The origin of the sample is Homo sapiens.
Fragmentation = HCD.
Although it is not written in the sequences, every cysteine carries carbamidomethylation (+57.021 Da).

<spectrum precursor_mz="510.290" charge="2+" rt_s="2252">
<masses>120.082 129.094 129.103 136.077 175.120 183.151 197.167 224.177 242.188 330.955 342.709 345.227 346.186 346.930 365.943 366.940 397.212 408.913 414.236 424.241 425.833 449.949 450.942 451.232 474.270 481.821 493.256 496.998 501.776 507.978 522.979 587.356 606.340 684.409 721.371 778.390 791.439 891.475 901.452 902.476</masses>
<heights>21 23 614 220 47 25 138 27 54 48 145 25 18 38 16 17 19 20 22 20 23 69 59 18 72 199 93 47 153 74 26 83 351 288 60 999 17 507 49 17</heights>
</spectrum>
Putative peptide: KIGDLFNGR
Conf.: firm
Mods: none
Elemental formula: C45H74N14O13
Monoisotopic mass: 1018.5560 Da
Explained intensity: 50%
Observed mass: 1018.565 Da
Stretches of unproven order: N7-G8
Assignments: 778.390 is y7; 891.475 is y8; 606.340 is y5; 501.776 is prec-NH3(2+); 493.256 is y4; 721.371 is y6; 242.188 is b2; 175.120 is y1; 224.177 is b2-H2O; 414.236 is b4; 120.082 is imm. F; 397.212 is b4-NH3; 346.186 is y3